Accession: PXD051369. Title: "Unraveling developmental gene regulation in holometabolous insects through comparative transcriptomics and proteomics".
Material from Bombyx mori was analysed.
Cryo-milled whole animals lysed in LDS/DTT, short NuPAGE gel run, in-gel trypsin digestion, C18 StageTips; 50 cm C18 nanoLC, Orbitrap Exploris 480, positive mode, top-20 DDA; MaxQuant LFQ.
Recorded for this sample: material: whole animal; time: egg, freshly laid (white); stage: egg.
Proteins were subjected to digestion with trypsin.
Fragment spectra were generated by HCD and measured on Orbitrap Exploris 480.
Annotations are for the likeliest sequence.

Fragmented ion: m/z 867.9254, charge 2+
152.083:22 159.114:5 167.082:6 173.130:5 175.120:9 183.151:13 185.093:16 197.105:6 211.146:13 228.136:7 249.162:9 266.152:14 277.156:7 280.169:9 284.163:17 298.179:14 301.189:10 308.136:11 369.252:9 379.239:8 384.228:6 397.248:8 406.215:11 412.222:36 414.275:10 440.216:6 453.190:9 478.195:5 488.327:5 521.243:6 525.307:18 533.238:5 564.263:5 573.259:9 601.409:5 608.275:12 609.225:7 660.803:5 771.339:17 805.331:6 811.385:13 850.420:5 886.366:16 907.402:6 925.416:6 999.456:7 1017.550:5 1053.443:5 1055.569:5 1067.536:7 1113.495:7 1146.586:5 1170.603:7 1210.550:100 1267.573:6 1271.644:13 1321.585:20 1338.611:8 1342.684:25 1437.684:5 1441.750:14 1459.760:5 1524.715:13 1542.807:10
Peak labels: {"y3": 406.215, "y4": 521.243, "y5": 608.275, "y6": 771.339, "y7": 886.366, "y8": 999.456, "y9": 1113.495, "y10": 1210.550, "y11": 1338.611, "y12": 1437.684, "y13": 1524.715, "y14^2": 811.385, "b2": 211.146, "b3": 298.179, "b4": 397.248, "b5": 525.307, "y11-NH3": 1321.585, "y11-H2O^2": 660.803, "b3-H2O": 280.169, "b4-H2O": 379.239, "a2": 183.151, "a4": 369.252, "internal PS-H2O": 167.082, "internal PS": 185.093, "internal VQ": 228.136, "internal PSV-H2O": 266.152, "internal PSV": 284.163, "internal PSVQ": 412.222, "internal PNID": 440.216}
Call: IPSVQPNIDYSDC[Carbamidomethyl]VK - 99%
Formula: C75H119N19O26S; Mass error: +3.9 ppm; Cleavages seen: 12 of 14; Precursor neutral mass: 1733.836 Da; Order not shown by the fragments: C13-K15